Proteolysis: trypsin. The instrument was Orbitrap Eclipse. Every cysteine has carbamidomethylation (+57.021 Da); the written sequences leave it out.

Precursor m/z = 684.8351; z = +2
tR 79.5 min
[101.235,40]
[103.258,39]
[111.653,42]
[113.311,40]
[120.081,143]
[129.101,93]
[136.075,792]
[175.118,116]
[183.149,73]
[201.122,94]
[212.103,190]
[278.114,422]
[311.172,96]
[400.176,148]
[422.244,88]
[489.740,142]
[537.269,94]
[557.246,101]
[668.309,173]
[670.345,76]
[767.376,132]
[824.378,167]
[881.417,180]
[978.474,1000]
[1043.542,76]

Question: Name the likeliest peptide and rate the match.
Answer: GGYLPNVMDFQK
Reliability: 99%

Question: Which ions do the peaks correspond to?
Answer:
imm(F) 120.081
y1-H2O 129.101
imm(Y) 136.075
int. PN 212.103
b3 278.114
int. PNV 311.172
y3 422.244
y8++ 489.740
y4 537.269
y5 668.309
y6 767.376
y7 881.417
y8 978.474

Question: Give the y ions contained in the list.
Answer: y3, y4, y5, y6, y7 and y8.

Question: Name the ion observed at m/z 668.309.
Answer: m/z 668.309 represents y5, namely the last 5 residues (MDFQK), charge 1+.

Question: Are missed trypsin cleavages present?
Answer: It has none.